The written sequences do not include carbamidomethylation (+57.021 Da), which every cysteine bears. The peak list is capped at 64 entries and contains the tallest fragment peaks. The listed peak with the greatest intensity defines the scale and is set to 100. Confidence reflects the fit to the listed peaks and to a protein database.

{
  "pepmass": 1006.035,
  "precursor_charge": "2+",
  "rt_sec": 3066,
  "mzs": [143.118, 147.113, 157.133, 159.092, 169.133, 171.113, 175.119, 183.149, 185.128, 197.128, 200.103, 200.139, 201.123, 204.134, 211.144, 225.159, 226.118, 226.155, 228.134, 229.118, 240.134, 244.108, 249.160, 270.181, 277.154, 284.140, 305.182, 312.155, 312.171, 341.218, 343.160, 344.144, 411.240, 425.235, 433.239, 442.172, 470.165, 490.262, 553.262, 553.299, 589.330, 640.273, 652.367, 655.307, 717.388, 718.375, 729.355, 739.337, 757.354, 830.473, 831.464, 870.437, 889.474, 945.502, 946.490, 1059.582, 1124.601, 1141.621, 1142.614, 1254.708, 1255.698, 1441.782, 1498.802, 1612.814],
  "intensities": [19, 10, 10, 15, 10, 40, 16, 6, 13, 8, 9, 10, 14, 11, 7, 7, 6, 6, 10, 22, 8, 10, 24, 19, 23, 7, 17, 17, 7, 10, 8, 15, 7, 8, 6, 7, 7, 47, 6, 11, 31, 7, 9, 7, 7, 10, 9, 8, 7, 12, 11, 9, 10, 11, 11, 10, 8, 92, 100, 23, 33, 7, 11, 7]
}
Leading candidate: AVVEN[Deamidated]GWLPVDLQVGQTGK
Estimated confidence: 75%
Measured neutral mass: 2010.055 Da
Ions assigned: y11 1141.621, y5 490.262, b2 171.113, y6 589.330, y12 1254.708, internal VE 229.118, a2 143.118, b3 270.181, y3 305.182, internal PVD 312.155, internal VEN[Deamidated] 344.144, W immonium 159.092, internal VE-CO 201.123, y8 830.473, y2 204.134, internal PVDLQ 553.299, y9 945.502, internal LQV 341.218, internal QV 228.134, internal QV-CO 200.139, internal GW 244.108, internal PV-CO 169.133, y1 147.113, b8 870.437, internal PVDLQV 652.367, a7 729.355, y11-NH3 1124.601, b7-H2O 739.337, internal PV 197.128, b7 757.354, internal LP 211.144, y7 717.388, y4 433.239, b6-H2O 553.262, internal LP-CO 183.149

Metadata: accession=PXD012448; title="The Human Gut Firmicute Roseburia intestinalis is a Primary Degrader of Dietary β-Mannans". Organism: Roseburia intestinalis L1-82. Sample details: strain: L1-82; genome: PRJNA30005; medium: YCFA with 0.5% glucose; time: mid-exponential phase. The proteins were cleaved with trypsin. MS instrument: Q Exactive | fragmentation: HCD.